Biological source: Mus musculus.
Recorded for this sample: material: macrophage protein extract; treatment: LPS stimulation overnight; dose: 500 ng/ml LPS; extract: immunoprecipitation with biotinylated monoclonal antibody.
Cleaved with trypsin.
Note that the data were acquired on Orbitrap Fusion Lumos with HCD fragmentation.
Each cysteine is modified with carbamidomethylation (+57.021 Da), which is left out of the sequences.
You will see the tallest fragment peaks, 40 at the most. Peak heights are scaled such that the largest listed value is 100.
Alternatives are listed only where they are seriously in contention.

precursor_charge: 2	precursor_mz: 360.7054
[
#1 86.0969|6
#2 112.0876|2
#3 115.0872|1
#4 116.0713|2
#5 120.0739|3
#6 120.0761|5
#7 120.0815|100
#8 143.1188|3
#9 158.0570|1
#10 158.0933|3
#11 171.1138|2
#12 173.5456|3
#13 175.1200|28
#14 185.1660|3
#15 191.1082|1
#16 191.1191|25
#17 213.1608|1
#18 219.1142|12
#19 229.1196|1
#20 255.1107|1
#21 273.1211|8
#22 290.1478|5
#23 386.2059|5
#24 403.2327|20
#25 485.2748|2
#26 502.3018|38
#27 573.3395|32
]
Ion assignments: y5+ at 502.3018, b2+ +AF at 219.1142, b3+ +A at 290.1478, y5-NH3+ at 485.2748, a2+ at 191.1191, Imm-F at 120.0815
First choice: AFAGQVK (less likely, 35%) / none of these (more likely than not, 65%)